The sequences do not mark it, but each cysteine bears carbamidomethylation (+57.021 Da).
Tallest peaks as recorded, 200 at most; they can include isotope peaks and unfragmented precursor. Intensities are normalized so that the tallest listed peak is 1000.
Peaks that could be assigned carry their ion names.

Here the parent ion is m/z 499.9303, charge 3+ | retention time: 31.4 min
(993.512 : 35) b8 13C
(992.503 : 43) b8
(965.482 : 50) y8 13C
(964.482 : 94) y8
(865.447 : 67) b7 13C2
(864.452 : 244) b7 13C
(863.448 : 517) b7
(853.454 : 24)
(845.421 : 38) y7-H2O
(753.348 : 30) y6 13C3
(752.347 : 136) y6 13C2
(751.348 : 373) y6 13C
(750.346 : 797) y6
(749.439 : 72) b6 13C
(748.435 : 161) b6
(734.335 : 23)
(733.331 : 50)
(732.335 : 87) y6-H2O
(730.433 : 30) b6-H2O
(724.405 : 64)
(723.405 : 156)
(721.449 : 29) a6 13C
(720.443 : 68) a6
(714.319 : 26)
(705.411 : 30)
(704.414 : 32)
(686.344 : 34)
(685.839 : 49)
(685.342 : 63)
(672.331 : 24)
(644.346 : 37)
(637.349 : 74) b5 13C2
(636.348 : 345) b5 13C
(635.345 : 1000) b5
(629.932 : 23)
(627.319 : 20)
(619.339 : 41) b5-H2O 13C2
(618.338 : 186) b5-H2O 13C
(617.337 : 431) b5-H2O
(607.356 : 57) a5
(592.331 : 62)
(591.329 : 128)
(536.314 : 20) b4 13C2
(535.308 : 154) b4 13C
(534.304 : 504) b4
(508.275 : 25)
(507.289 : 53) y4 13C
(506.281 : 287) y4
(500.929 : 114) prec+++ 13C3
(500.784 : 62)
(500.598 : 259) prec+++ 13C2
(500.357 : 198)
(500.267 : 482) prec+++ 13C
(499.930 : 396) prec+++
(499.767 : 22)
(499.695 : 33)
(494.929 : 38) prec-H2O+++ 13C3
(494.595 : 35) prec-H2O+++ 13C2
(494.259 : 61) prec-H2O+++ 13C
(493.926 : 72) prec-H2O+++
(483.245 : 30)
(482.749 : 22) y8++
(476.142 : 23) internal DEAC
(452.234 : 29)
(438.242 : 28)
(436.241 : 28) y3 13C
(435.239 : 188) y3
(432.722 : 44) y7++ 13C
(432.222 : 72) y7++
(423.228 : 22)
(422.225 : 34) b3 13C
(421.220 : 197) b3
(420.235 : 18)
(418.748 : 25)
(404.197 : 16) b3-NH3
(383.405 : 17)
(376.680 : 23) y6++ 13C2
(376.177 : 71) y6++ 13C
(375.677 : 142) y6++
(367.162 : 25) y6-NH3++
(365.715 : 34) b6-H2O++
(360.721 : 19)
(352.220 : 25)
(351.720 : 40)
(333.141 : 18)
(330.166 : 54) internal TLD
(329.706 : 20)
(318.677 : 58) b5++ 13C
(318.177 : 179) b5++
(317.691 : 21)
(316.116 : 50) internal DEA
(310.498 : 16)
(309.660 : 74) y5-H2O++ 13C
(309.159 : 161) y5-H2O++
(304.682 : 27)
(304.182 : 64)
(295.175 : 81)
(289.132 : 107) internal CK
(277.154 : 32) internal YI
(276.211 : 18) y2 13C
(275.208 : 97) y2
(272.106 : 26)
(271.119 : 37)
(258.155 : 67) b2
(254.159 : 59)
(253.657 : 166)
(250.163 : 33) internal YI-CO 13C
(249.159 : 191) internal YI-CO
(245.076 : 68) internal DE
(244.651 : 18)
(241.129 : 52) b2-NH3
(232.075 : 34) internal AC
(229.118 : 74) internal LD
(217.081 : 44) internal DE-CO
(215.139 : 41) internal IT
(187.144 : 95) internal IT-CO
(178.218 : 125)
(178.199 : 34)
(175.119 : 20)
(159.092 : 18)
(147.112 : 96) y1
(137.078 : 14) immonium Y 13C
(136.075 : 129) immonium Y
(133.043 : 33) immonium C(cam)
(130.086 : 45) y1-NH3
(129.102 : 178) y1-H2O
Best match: TRYITLDEACKK
Match confidence: 99%
Other contenders: none found
Molecular formula: C64H108N18O21S; Monoisotopic mass: 1496.7657 Da; Precursor mass error: +2.2 ppm; Intensity explained: 83%; Backbone bonds with an ion: 10 of 11; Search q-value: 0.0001; Precursor neutral mass: 1496.769 Da; Residues the ladder does not order: T1-R2

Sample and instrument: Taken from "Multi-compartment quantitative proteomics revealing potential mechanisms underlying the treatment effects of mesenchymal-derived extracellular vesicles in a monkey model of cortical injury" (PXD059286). Species: Macaca mulatta. Digestion of the proteins employed trypsin. Precursors were fragmented using HCD; instrument: Orbitrap Fusion Lumos.